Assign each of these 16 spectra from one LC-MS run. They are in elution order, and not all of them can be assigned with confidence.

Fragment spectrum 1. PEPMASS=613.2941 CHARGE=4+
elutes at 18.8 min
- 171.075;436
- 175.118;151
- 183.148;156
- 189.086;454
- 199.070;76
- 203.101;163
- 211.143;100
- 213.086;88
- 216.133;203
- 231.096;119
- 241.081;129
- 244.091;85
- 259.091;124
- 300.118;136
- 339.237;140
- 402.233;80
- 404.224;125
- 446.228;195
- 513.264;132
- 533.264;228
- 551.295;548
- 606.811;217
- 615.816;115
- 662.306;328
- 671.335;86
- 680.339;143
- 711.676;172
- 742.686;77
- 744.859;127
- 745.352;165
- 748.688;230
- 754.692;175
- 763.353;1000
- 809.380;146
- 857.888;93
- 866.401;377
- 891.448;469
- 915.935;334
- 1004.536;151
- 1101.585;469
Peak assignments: 175.118 y1 +R; 404.224 y3 +QT; 533.264 y4 +E; 662.306 y5 +E; 763.353 y6 +T; 891.448 y7 +K; 446.228 y7^2; 1004.536 y8 +L; 1101.585 y9 +P; 551.295 y9^2; 615.816 y10^2 +E; 680.339 y11^2 +E; 744.859 y12^2 +E; 809.380 y13^2 +E; 866.401 y14^2 +N; 915.935 y15^2 +V; 711.676 y18^3 +SSK; 754.692 y19^3 +E; 189.086 b2 +ST; 606.811 y10-H2O^2; 671.335 y11-H2O^2; 857.888 y14-NH3^2; 171.075 b2-H2O; 300.118 b3-H2O; 183.148 internal-PL-CO; 203.101 internal-TE-CO; 211.143 internal-PL; 213.086 internal-TE-H2O; 216.133 internal-SK; 231.096 internal-TE; 241.081 internal-EE-H2O; 244.091 internal-NE; 259.091 internal-EE; 339.237 internal-PLK; 402.233 internal-SSKV
Proposed sequence: STESSKVNEEEEPLKTEEQTR - 75%

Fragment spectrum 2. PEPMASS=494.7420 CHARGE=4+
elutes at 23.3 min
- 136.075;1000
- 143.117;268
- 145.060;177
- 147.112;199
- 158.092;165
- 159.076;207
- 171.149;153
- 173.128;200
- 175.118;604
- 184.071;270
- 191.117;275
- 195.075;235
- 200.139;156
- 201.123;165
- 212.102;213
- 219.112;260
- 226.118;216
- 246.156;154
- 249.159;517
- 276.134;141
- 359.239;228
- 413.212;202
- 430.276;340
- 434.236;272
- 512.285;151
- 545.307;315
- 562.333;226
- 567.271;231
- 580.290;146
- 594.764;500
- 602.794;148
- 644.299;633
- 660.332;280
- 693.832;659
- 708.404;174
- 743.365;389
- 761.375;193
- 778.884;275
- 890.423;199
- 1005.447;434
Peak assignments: 175.118 y1 +R; 434.236 y4 +GTT; 562.333 y5 +K; 594.764 y10^2; 644.299 y11^2 +V; 693.832 y12^2 +V; 743.365 y13^2 +V; 778.884 y14^2 +A; 145.060 b2 +GS; 158.092 y1-NH3; 545.307 y5-NH3; 660.332 y6-NH3; 184.071 b3-H2O; 159.076 internal-GT; 191.117 internal-AF-CO; 219.112 internal-AF; 276.134 internal-GAF
Proposed sequence: GSGAFAVVVSH[+57.0215]DDDKGTTR - 30% / GSGAFAVVVSHDD[+57.0215]DKGTTR - 15% / GSGAFAVVVSHD[+57.0215]DDKGTTR - 15% / GSGAFAVVVSHDDD[+57.0215]KGTTR - 10%
The fragments leave the site open.

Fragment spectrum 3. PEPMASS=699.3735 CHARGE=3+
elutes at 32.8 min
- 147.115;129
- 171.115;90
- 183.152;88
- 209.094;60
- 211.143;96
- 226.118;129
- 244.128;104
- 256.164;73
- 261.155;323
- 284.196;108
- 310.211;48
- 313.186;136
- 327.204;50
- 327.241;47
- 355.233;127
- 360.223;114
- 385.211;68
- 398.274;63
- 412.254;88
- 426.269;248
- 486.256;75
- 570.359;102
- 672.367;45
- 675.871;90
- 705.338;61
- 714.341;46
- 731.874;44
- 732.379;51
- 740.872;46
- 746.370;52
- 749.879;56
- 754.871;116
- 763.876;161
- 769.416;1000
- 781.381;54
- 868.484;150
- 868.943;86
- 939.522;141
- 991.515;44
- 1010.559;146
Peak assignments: -
Proposed sequence: unidentified

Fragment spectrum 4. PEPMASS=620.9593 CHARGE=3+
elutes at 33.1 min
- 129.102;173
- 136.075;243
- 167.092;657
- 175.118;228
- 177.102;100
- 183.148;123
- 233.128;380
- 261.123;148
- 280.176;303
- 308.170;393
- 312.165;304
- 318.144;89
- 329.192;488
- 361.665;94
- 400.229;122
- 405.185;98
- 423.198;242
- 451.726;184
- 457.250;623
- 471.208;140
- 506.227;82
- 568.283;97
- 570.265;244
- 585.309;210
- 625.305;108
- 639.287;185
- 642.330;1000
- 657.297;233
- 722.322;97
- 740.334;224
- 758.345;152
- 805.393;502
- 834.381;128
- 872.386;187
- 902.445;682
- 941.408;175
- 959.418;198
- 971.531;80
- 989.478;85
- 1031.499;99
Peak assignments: 175.118 y1 +R; 329.192 y3 +PG; 400.229 y4 +A; 457.250 y5 +G; 585.309 y6 +Q; 642.330 y7 +G; 805.393 y8 +Y; 902.445 y9 +P; 451.726 y9^2; 989.478 y10 +S; 308.170 b2 +[+57.0215]-HI; 423.198 b3 +D; 570.265 b4 +F; 657.297 b5 +S; 758.345 b6 +T; 872.386 b7 +N; 959.418 b8 +S; 312.165 y3-NH3; 568.283 y6-NH3; 625.305 y7-NH3; 405.185 b3-H2O; 639.287 b5-H2O; 740.334 b6-H2O; 941.408 b8-H2O; 471.208 b8-H2O^2; 722.322 b13-H2O^2; 167.092 a1; 280.176 a2; 233.128 internal-PY-CO; 261.123 internal-PY; 318.144 internal-PYG; 136.075 immonium Y
Proposed sequence: [+57.0215]-HIDFSTNSPYGQGAPGR - 40% / H[+57.0215]IDFSTNSPYGQGAPGR - 35%
The fragments leave the site open.

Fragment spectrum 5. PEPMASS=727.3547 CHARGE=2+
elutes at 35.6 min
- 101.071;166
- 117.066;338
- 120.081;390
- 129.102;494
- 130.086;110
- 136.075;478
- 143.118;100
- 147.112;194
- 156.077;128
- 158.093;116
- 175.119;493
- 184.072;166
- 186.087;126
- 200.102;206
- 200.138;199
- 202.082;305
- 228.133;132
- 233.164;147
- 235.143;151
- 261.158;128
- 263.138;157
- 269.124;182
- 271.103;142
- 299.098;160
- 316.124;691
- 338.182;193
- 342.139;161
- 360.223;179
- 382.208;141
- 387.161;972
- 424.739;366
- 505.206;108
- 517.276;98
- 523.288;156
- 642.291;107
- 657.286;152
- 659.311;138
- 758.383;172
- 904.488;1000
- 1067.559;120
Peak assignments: 147.112 y1 +K; 360.223 y3 +NV; 523.288 y4 +Y; 904.488 y8; 1067.559 y9 +Y; 202.082 b2 +[+57.0215]-SG; 316.124 b3 +N; 387.161 b4 +A; 129.102 y1-H2O; 130.086 y1-NH3; 184.072 b2-H2O; 299.098 b3-NH3; 117.066 a1; 158.093 internal-NA-CO; 186.087 internal-NA; 200.138 internal-NL-CO; 228.133 internal-NL; 269.124 internal-PGN; 382.208 internal-PGNL; 659.311 internal-PGNLYN; 136.075 immonium Y
Proposed sequence: [+57.0215]-SGNAYPGNLYNVK - 70%

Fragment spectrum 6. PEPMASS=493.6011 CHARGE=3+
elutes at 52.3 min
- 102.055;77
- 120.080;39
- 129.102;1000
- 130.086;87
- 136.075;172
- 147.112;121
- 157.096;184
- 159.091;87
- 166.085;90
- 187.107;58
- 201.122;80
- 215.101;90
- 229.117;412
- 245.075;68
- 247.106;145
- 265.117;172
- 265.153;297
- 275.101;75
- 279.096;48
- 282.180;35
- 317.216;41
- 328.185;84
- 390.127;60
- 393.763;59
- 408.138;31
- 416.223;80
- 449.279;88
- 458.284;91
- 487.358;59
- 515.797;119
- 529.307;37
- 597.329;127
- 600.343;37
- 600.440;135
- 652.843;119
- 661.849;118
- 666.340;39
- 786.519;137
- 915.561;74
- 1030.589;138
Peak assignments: 147.112 y1 +K; 317.216 y3 +GL; 487.358 y4 +K[+42.0470]; 600.440 y5 +L; 786.519 y6 +W; 393.763 y6^2; 915.561 y7 +E; 458.284 y7^2; 1030.589 y8 +D; 515.797 y8^2; 597.329 y9^2 +Y; 661.849 y10^2 +E; 157.096 b2 +GV; 130.086 y1-NH3; 449.279 y7-H2O^2; 652.843 y10-H2O^2; 129.102 a2; 201.122 internal-VE-CO; 229.117 internal-VE; 245.075 internal-DE; 279.096 internal-YD; 390.127 internal-EYD-H2O; 408.138 internal-EYD; 102.055 immonium E; 136.075 immonium Y; 159.091 immonium W
Proposed sequence: GVEYDEWLK[+42.0470]GLK - 90%
Calculated mass: 1477.7817 Da
Share of listed intensity explained: 75%
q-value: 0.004
Order not fixed by the main ion series: G1-V2, G10-L11

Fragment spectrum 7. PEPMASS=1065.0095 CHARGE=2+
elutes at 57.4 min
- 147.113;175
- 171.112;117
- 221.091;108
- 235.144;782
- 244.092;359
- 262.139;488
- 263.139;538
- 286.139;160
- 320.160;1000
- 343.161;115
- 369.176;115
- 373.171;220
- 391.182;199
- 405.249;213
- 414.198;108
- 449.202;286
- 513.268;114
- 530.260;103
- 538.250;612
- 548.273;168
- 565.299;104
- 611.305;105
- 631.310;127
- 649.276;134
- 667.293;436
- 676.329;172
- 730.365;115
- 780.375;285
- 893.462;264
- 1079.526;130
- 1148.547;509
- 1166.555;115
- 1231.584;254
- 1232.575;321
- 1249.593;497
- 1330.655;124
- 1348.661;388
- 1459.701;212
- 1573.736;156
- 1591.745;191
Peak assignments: -
Proposed sequence: not identified

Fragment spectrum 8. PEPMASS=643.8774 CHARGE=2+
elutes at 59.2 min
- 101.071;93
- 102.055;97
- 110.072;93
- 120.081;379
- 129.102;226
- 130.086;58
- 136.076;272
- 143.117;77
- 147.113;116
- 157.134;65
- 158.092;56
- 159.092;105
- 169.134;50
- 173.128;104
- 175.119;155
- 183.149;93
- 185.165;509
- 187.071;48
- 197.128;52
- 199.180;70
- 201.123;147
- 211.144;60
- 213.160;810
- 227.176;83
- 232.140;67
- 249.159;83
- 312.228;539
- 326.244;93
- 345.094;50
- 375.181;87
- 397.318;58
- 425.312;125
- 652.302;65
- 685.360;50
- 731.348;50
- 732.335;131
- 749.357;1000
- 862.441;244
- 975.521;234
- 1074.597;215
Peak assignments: 175.119 y1 +R; 652.302 y5; 749.357 y6 +P; 375.181 y6^2; 862.441 y7 +I; 975.521 y8 +I; 1074.597 y9 +V; 213.160 b2 +IV; 312.228 b3 +V; 425.312 b4 +I; 158.092 y1-NH3; 731.348 y6-H2O; 732.335 y6-NH3; 185.165 a2; 397.318 a4; 183.149 internal-IP-CO; 199.180 internal-II-CO; 211.144 internal-IP; 227.176 internal-II; 326.244 internal-VII; 120.081 immonium F
Proposed sequence: IVVIIPSFGE[+57.0215]R - 70%

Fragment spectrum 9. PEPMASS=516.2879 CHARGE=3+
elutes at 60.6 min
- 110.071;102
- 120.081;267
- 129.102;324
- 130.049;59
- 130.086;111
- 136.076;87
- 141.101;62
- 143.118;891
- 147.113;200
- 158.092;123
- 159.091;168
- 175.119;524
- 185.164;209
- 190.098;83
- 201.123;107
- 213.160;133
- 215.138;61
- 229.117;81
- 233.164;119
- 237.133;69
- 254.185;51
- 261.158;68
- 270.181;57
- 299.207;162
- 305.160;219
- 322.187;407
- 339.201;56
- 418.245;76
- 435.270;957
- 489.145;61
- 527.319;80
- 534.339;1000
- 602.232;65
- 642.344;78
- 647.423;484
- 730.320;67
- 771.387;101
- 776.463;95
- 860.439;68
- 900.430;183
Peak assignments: 175.119 y1 +R; 322.187 y2 +F; 435.270 y3 +L; 534.339 y4 +V; 647.423 y5 +L; 776.463 y6 +E; 299.207 b2 +[+57.0215]-IK; 527.319 b4 +ID; 642.344 b5 +D; 771.387 b6 +E; 900.430 b7 +E; 158.092 y1-NH3; 305.160 y2-NH3; 418.245 y3-NH3; 141.101 b2-H2O^2; 143.118 a1; 185.164 internal-LV-CO; 201.123 internal-ID-CO; 213.160 internal-LV; 229.117 internal-ID; 233.164 internal-LF-CO; 261.158 internal-LF; 489.145 internal-DDEE; 120.081 immonium F
Proposed sequence: [+57.0215]-IKIDDEELVLFR - 65% / IK[+57.0215]IDDEELVLFR - 5%
The fragments leave the site open.

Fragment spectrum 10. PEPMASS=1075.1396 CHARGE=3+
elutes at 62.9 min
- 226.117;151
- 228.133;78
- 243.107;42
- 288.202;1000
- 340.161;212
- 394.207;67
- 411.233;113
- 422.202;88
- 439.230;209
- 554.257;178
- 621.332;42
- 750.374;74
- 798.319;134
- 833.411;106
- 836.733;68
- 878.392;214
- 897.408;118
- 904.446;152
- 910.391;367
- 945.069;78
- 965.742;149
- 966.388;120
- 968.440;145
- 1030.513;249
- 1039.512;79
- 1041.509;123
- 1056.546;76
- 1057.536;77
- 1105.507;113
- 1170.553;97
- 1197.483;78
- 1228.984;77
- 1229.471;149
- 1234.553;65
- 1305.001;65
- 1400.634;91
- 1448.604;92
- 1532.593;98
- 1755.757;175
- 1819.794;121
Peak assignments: 288.202 y2 +LR; 621.332 y5 +FAD; 750.374 y6 +E; 897.408 y7 +M[+15.9949]; 968.440 y8 +A; 1105.507 y9 +H; 1234.553 y10 +E; 910.391 y15^2; 1228.984 y20^2; 833.411 y7-CH4SO; 904.446 y8-CH4SO; 1041.509 y9-CH4SO; 1170.553 y10-CH4SO; 1400.634 y12-CH4SO; 878.392 y15-CH4SO^2; 226.117 internal-PGA; 243.107 internal-GAN; 340.161 internal-PGAN; 439.230 internal-PGANV; 554.257 internal-PGANVD
Proposed sequence: TLLPGANVDEDYDPEETEEHAM[+15.9949]EFADLR at M+1 - 75% / TLLPGAN[+0.9840]VDEDYDPEETEEHAM[+15.9949]EFADLR - 10%
Either deamidation, or the instrument picked a heavier isotope.

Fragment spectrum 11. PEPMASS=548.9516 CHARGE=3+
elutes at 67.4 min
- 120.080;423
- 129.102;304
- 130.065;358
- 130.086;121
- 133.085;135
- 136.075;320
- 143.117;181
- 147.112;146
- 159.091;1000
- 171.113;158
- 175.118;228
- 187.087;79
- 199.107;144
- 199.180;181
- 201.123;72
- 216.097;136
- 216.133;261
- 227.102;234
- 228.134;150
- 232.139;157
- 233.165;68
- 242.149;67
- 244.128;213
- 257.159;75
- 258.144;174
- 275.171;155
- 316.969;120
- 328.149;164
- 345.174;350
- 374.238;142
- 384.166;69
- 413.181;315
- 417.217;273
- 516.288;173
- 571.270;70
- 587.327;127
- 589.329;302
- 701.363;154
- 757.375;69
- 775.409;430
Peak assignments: 147.112 y1 +K; 275.171 y2 +Q; 374.238 y3 +V; 589.329 y5 +SQ; 775.409 y6 +W; 701.363 y11^2; 244.128 b2 +[+57.0215]-SV; 345.174 b3 +T; 571.270 b5 +PE; 129.102 y1-H2O; 130.086 y1-NH3; 257.159 y2-H2O; 258.144 y2-NH3; 216.133 a2; 171.113 internal-TP-CO; 199.107 internal-TP; 201.123 internal-VT; 216.097 internal-SQ; 227.102 internal-PE; 228.134 internal-QV; 328.149 internal-TPE; 413.181 internal-PEW; 159.091 immonium W
Proposed sequence: [+57.0215]-SVTPEWIWSQVQK - 70%

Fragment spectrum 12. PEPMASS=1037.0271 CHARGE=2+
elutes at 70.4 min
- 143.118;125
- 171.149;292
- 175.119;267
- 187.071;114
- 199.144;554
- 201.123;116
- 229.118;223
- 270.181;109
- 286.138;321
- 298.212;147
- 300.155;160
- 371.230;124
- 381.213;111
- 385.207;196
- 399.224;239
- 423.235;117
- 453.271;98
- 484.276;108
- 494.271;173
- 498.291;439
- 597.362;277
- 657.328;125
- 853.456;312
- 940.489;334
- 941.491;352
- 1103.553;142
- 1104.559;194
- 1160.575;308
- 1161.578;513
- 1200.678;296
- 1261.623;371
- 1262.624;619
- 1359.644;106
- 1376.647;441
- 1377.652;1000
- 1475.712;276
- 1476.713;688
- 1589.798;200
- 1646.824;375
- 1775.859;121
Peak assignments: -
Proposed sequence: none found

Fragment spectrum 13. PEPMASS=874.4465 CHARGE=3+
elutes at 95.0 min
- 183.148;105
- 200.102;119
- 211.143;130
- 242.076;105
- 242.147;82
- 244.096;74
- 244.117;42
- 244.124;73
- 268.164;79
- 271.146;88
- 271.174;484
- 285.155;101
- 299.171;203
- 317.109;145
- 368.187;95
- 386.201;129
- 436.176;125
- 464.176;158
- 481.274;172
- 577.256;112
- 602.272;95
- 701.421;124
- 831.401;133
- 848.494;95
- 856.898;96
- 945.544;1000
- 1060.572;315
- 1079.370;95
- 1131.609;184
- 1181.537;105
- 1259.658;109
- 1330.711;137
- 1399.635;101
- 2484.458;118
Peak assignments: 701.421 y6; 848.494 y7 +F; 945.544 y8 +P; 1060.572 y9 +D; 1131.609 y10 +A; 1259.658 y11 +Q; 1330.711 y12 +A; 317.109 b3 +[+57.0215]-DSG; 464.176 b4 +F; 577.256 b5 +L; 271.174 y2-NH3; 242.076 b2-H2O; 436.176 a4; 200.102 internal-AQ; 242.147 internal-QL; 285.155 internal-GGAV; 299.171 internal-VAQ
Proposed sequence: [+57.0215]-DSGFLTDTLGGAVAQADPFTAQLLR - 35%

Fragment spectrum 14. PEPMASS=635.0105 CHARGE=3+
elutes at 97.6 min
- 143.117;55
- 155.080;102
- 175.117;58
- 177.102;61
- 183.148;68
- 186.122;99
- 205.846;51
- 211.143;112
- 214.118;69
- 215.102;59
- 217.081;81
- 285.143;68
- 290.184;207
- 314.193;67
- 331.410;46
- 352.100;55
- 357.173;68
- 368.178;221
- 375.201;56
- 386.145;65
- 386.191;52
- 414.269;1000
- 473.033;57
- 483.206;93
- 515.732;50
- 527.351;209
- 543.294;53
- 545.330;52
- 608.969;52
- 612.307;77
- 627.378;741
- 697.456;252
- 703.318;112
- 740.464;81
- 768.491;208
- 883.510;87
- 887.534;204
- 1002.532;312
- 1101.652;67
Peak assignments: 175.117 y1 +R; 627.378 y5; 314.193 y5^2; 740.464 y6 +L; 887.534 y7 +F; 375.201 b3 +[+57.0215]-FIG; 543.294 b5 +PA; 703.318 b6 +C[+57.0215]; 177.102 a1; 290.184 a2; 386.145 internal-GPAC[+57.0215]
Proposed sequence: [+57.0215]-FIGPAC[+57.0215]VVDFLPLLER - 40%

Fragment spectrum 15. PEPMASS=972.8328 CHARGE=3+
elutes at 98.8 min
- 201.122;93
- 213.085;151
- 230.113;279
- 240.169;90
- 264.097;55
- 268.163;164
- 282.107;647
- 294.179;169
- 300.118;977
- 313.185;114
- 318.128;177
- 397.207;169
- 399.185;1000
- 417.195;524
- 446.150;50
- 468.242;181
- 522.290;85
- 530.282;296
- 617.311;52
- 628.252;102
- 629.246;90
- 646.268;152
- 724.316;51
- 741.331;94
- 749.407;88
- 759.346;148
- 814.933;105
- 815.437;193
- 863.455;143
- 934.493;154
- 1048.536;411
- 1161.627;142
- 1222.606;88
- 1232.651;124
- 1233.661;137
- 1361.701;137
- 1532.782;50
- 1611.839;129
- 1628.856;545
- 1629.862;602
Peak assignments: 294.179 y2 +FK; 522.290 y4 +DL; 749.407 y6 +NL; 863.455 y7 +N; 934.493 y8 +A; 1048.536 y9 +N; 1161.627 y10 +I; 1232.651 y11 +A; 1361.701 y12 +E; 1628.856 y15 +PGI; 814.933 y15^2; 318.128 b3 +[+42.0106]-STS; 417.195 b4 +V; 530.282 b5 +I; 617.311 b6 +S; 1611.839 y15-NH3; 213.085 b2-H2O; 300.118 b3-H2O; 399.185 b4-H2O; 201.122 internal-IS; 268.163 internal-LPG; 397.207 internal-PGIE; 446.150 internal-SNED; 468.242 internal-PGIEA; 815.437 y15^2 13C; 1233.661 y11 13C; 1629.862 y15 13C
Proposed sequence: [+42.0106]-STSVISSNEDLLPGIEAINANNLDLFK - 90%
Calculated mass: 2915.4764 Da
Share of listed intensity explained: 78%
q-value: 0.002
Order not fixed by the main ion series: S1-S3, S7-L12, P13-I15, N22-L23, D24-L25, F26-K27

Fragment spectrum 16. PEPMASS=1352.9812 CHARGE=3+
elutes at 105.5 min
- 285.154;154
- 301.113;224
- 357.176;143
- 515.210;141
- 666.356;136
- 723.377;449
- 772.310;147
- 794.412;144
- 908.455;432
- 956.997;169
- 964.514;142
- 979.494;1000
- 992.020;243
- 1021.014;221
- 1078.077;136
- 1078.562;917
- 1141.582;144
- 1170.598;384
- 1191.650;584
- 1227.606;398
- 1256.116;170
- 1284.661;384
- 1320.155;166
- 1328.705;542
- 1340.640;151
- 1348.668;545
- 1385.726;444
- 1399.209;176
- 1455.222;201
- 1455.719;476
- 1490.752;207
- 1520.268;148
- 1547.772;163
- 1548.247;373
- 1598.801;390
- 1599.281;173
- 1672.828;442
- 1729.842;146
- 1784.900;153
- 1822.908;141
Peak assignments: 666.356 y6; 723.377 y7 +G; 794.412 y8 +A; 908.455 y9 +N; 979.494 y10 +A; 1078.562 y11 +V; 1191.650 y12 +L; 1328.705 y13 +H; 992.020 y20^2; 1141.582 y23^2 +ANN; 1227.606 y24^2 +D[+57.0215]; 1348.668 y26^2 +EL; 1455.222 y28^2 +NV; 1490.752 y29^2 +A; 1547.772 y30^2 +N; 285.154 internal-ANV; 301.113 internal-DGQ; 357.176 internal-LD[+57.0215]A; 1455.719 y28^2 13C
Proposed sequence: AEVDGQDFTNANVELD[+57.0215]ANNAGADLNIHLVANAGSAFSVR - 30%

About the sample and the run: Sample source (organism): Phaeodactylum tricornutum. Experimental condition: material: cells. Peptides were produced with trypsin as the protease. The mass spectrometer was Q Exactive Plus.